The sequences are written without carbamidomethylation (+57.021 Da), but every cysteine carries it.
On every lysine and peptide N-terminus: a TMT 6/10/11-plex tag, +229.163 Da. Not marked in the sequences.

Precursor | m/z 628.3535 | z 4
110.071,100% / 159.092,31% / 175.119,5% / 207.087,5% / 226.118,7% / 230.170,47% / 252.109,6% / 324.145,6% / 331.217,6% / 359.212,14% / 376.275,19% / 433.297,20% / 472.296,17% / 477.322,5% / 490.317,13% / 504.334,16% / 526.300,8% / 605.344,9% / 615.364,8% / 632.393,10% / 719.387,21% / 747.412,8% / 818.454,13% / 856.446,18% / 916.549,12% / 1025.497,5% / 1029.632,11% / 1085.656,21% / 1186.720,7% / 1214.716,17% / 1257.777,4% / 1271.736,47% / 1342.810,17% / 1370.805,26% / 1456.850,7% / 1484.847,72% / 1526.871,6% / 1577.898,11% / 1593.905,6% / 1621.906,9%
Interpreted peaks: 376.275 [y1 +K], 433.297 [y2 +G], 504.334 [y3 +A], 632.393 [y4 +Q], 747.412 [y5 +D], 818.454 [y6 +A], 359.212 [b1 +E], 916.549 [b4 +AEK], 1029.632 [b5 +L], 1214.716 [b7 +GQ], 1271.736 [b8 +G], 1370.805 [b9 +V], 1484.847 [b10 +N], 1621.906 [b11 +H], 615.364 [y4-NH3], 331.217 [a1], 1186.720 [a7], 1342.810 [a9], 1456.850 [a10], 1593.905 [a11], 252.109 [NH internal], 110.071 [immonium H], 230.170 [whole tag]
Candidates:
* EAEKLGQGVNHAADQAGK (firm, 99%)
Modifications: only the fixed ones
Monoisotopic mass: 2509.3857 Da
Precursor error: -0.3 ppm
Intensity explained: 72%
Bond coverage: 14 of 17
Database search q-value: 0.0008
Organism: Homo sapiens
Order not shown by the fragments: A2-K4, G6-Q7

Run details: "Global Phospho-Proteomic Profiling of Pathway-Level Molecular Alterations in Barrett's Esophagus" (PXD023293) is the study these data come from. The sample was prepared from Homo sapiens. Experimental condition: material: esophageal biopsy; multiplexed: Barrett's esophagus, paired adjacent normal and non-Barrett's control biopsies. Protein cleavage by trypsin. MS used: Q Exactive HF-X. Fragment peaks have been charge-reduced to 1+ wherever their charge could be determined.